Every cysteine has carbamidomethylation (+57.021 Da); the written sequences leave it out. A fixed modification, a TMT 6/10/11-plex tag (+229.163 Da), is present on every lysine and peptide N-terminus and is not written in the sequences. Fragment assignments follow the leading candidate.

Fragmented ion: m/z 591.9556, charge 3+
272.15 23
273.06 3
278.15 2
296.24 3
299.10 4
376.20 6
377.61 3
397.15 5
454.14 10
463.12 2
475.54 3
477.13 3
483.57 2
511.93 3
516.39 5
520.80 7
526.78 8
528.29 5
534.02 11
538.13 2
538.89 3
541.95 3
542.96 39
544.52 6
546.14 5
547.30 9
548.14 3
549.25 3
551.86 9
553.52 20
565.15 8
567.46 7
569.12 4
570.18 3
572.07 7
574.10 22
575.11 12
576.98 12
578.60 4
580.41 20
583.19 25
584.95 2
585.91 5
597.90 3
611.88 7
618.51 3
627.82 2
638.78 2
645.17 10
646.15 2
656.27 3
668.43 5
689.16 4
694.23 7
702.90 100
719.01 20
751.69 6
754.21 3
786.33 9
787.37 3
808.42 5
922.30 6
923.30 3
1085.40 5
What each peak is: y(2) at 272.15, y(4) at 551.86, y(5) at 689.16, y(7)^2 at 483.57, y(8)^2 at 565.15, b(3) at 546.14, b(4) at 645.17, b(5) at 808.42, b(6) at 922.30, b(7) at 1085.40, b(7)^2 at 542.96, y(4)-H3PO4 at 454.14, y(6)-H3PO4 at 754.21, b(10)-H3PO4^2 at 702.90, y(4)-H2O or b(7)-H2O^2 at 534.02, b(4) isotope at 646.15, b(6) isotope at 923.30
Candidate: TQSVYNYHLS[Phospho]PR - firm, 99%
Mods: phosphorylation on S10
Chemical formula: C73[13C]4H118N20[15N]O25P
Error: -0.0 ppm
Matched intensity: 45%
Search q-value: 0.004
Protein's organism: Mus musculus
Precursor neutral mass: 1772.845 Da
Order not fixed by the main ion series: T1-S3, L9-S10, P11-R12

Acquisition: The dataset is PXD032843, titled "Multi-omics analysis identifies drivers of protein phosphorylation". The sample under study is from Mus musculus. Sample details: strain: Collaborative Cross strains (mixed in multiplex); material: liver; treatment: fasted 6 hours; extract: Fe-NTA phosphopeptide enrichment; multiplexed samples: male and female mice of 58 Collaborative Cross strains plus pooled reference. Protein cleavage by trypsin. Fragmentation: CID. Fragment masses are of low resolution, good to about 0.5 m/z.